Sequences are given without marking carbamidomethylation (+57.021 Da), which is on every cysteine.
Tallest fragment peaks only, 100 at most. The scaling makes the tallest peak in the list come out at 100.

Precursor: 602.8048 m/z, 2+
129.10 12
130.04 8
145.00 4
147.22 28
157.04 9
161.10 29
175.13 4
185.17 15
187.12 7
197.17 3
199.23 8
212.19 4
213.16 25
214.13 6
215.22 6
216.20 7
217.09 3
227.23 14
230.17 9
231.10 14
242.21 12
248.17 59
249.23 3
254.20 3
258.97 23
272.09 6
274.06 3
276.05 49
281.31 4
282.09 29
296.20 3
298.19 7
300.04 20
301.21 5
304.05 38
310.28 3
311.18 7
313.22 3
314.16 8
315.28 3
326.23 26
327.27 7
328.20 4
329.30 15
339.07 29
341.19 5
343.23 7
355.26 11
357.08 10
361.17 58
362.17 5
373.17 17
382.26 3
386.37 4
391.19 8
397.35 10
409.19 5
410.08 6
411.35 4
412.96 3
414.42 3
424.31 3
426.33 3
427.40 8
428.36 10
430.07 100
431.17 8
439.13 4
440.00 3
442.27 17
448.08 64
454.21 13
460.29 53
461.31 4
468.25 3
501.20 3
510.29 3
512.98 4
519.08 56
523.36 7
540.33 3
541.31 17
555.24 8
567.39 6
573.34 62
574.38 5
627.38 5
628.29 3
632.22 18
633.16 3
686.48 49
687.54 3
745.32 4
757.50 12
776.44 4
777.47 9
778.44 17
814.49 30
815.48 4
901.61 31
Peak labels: 175.13: y1 +R; 304.05: y2 +E; 573.34: y4 +LR; 373.17: b3 +QPM(ox); 632.22: b6 +SAT; 901.61: b8 +LR; 157.04: y1-18; 814.49: y7-18; 355.26: b3-18; 442.27: b4-18 or y3-18; 460.29: y3 or b4; 574.38: y4 isotope; 633.16: b6 isotope
Top candidate: QPM(ox)SATLRER
Chance of being right: 50%
Other candidates: LTVAENEAETK (confidence 5%)
Precursor neutral mass: 1203.595 Da

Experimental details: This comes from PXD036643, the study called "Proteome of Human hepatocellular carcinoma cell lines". Sample species: Homo sapiens. Experimental condition: run type: fraction series; strain: HCCLM3; material: cultured cells; health: hepatocellular carcinoma; medium: DMEM with 10% fetal bovine serum; extract: whole-cell lysate tryptic peptides, high-pH reversed-phase fractionated; fraction: 6. The enzyme used for digestion was trypsin. Measured on Q Exactive HF (HCD). Low-resolution MS/MS; allow 0.5 m/z on fragment masses.